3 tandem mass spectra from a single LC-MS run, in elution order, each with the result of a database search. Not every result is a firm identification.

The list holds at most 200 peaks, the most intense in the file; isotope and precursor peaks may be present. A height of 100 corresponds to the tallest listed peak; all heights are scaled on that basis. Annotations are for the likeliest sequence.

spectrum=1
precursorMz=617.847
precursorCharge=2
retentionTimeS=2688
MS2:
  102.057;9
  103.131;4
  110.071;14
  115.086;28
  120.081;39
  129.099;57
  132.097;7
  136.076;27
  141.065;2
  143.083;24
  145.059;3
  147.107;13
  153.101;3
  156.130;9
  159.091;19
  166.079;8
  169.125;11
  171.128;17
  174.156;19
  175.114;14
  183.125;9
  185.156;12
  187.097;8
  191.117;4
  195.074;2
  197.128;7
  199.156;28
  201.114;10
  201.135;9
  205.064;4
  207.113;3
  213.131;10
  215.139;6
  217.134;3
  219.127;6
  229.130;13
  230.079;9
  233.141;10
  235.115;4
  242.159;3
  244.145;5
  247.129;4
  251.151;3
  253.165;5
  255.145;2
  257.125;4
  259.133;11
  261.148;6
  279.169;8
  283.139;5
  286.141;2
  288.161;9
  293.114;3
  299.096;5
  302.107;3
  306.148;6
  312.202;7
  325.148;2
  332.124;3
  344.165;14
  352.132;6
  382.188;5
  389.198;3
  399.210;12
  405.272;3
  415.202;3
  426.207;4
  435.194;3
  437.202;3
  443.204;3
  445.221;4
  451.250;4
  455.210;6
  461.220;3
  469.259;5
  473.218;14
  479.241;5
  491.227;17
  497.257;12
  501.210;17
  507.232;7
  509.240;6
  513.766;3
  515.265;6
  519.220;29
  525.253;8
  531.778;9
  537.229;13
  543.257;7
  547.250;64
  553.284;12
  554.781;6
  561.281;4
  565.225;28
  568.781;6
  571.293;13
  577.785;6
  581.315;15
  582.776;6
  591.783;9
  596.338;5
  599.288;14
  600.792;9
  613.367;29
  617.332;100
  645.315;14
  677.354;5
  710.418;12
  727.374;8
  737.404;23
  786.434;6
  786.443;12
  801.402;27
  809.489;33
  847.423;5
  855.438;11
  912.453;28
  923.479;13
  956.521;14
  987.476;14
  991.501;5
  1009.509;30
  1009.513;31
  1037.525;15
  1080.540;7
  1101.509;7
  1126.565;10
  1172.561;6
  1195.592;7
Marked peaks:
279.17  y2
426.21  y3
613.37  b6
710.42  b7
809.49  b8
956.52  b9
596.34  b6-17
120.08  F immonium
Candidate sequences:
1. KLTQAAPVM(ox)LF, probability 0.55
Observed mass: 1233.679 Da

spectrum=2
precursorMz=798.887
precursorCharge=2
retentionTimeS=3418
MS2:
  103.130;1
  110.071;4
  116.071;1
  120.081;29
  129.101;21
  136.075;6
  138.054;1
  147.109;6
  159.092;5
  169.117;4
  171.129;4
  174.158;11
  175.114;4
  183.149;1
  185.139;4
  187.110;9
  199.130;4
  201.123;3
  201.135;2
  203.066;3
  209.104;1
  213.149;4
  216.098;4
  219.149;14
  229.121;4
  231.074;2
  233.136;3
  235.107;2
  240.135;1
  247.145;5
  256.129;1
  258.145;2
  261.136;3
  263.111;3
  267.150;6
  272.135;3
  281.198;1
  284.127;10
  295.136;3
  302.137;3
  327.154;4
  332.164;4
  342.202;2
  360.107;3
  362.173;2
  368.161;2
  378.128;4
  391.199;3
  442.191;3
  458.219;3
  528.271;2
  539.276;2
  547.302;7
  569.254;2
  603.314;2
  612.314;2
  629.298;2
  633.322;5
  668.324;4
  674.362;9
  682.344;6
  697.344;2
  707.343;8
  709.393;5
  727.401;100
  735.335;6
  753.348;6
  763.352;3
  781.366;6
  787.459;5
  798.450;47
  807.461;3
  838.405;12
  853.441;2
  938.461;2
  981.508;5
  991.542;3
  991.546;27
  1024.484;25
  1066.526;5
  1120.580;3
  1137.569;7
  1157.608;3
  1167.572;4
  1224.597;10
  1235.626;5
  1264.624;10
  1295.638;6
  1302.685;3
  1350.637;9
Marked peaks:
838.41  y7
1024.48  y8
1137.57  y9
1224.60  y10
1295.64  y11
203.07  b2
302.14  b3
284.13  b3-18
442.19  b5-18
136.08  Y immonium
159.09  W immonium
Candidate sequences:
1. DSVASIWYSINGER, probability 0.90
2. VFDDEPSFISALEK, probability 0.05
Mods: none; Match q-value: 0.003; Observed mass: 1595.759 Da

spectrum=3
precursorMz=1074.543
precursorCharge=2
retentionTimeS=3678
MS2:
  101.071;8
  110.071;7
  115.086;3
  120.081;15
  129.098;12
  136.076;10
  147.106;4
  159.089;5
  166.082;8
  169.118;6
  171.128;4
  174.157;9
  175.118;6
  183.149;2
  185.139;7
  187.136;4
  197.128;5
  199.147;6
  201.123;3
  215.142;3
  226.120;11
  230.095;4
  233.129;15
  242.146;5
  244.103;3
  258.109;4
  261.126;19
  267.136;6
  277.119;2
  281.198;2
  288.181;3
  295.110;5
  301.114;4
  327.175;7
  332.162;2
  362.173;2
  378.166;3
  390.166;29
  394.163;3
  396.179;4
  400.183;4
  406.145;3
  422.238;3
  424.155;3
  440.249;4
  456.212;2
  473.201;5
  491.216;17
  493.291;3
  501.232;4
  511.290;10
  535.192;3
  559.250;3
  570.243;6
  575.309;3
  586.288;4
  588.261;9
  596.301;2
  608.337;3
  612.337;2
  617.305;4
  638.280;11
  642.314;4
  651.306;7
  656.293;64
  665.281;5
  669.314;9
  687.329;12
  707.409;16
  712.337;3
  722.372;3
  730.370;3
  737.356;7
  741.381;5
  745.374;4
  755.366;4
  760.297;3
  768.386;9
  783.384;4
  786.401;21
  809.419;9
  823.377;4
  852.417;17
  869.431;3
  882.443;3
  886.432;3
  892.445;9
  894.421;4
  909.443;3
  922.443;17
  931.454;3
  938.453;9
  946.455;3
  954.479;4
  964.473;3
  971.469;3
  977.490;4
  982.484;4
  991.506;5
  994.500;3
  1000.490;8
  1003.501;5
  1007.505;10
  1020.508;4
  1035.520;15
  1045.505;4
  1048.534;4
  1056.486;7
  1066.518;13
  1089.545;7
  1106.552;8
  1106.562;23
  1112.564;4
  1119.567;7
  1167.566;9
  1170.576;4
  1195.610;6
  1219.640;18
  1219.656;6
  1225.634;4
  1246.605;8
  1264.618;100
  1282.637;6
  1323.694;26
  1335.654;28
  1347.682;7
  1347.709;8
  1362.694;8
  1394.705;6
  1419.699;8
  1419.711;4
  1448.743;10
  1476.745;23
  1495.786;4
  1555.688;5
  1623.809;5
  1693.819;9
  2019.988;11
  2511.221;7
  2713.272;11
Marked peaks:
267.14  y2
396.18  y3
559.25  y4
656.29  y5
755.37  y6
852.42  y7
1362.69  y12
199.15  b2
687.33  b7
786.40  b8
1112.56  b11
1225.63  b12
378.17  y3-18
638.28  y5-18
737.36  y6-18
1119.57  y10-18
669.31  b7-18
768.39  b8-18
994.50  b10-17
301.11  int(EGN)
390.17  int(PYE)
394.16  int(YET)
400.18  int(EGNV)
440.25  int(PQTL)
491.22  int(PYET)
511.29  int(PQTLA)
586.29  int(PVPYE)
101.07  Q immonium
120.08  F immonium
136.08  Y immonium
Candidate sequences:
1. VVSTEGNVPQTLAPVPYETF, probability 0.90
Mods: none; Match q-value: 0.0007; Observed mass: 2147.071 Da; Specificity: one end was not made by the enzyme

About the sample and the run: The protease here was trypsin.